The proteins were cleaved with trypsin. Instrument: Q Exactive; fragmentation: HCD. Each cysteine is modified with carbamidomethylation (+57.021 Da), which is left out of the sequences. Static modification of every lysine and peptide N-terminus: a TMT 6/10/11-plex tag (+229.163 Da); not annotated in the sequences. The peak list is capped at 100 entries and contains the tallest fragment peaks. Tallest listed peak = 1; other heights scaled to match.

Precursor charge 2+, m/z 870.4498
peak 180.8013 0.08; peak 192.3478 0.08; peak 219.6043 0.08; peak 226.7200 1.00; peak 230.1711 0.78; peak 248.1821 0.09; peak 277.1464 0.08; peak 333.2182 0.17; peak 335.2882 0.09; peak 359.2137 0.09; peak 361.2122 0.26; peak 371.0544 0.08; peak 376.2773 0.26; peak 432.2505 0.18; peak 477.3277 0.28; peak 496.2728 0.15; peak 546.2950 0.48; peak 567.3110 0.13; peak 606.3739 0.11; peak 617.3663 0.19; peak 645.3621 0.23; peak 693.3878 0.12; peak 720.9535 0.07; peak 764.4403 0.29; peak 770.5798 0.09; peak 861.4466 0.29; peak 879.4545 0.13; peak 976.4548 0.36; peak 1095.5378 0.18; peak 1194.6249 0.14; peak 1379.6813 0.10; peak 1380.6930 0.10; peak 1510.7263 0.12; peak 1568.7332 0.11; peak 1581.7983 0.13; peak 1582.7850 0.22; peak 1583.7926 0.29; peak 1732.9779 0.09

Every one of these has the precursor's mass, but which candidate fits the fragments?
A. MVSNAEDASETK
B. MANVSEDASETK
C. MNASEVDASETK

Pick B, MANVSEDASETK.

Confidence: very likely, 90%
Peak annotations:
| m/z | ion |
|---|---|
| 230.17 | intact tag |
| 546.30 | b3 |
| 976.45 | b7 |
| 861.45 | b6 |
| 764.44 | y5 |
| 477.33 | y2 |
| 361.21 | b1 |
| 376.28 | y1 |
| 645.36 | b4 |
| 617.37 | a4 |
| 1095.54 | y8 |
| 432.25 | b2 |
| 333.22 | a1 |
| 1194.62 | y9 |
| 879.45 | y6 |
| 693.39 | y4 |
| 606.37 | y3 |
| 1380.69 | y11 iso1 |
| 1379.68 | y11 |